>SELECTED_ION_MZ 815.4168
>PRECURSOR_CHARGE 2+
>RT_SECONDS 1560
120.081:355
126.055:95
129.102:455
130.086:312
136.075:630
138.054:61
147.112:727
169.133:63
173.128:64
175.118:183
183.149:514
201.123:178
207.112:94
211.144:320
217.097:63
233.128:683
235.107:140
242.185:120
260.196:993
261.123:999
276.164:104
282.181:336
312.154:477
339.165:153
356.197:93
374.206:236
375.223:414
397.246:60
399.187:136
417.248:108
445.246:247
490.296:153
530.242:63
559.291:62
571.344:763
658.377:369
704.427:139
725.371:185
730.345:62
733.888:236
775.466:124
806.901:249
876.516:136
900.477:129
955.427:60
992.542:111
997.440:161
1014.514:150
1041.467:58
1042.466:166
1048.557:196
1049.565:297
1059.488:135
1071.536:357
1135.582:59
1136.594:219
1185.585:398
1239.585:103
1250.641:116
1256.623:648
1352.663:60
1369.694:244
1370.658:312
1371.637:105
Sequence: YPIANGNNQSPVDIK 99%
PTMs: none
Mass error: +2.0 ppm
Share of listed intensity explained: 76%
Neutral mass: 1628.819 Da
Order not shown by the fragments: N8-Q9, P11-V12
Peak labels:
- y1-H2O+, 129.10
- y1-NH3+, 130.09
- imm(Y), 136.08
- y1+, 147.11
- int. PI-CO, 183.15
- int. PI, 211.14
- a2+, 233.13
- y2-H2O+, 242.19
- y2+, 260.20
- b2+, 261.12
- int. PIA, 282.18
- int. PVD, 312.15
- b3-H2O+, 356.20
- b3+, 374.21
- y3+, 375.22
- int. SPVD, 399.19
- a4+, 417.25
- b4+, 445.25
- b5+, 559.29
- y5+, 571.34
- y6+, 658.38
- y14-NH3++, 725.37
- b7+, 730.35
- y14++, 733.89
- precursor-NH3++, 806.90
- y8+, 900.48
- b9-NH3+, 955.43
- y9+, 1014.51
- b10-H2O+, 1041.47
- b10-NH3+, 1042.47
- b10+, 1059.49
- y10+, 1071.54
- y11+, 1185.59
- y12-NH3+, 1239.59
- y12+, 1256.62
- y13-NH3+, 1352.66
- y13+, 1369.69

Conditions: Derived from Homo sapiens. Tandem mass spectra were obtained by HCD.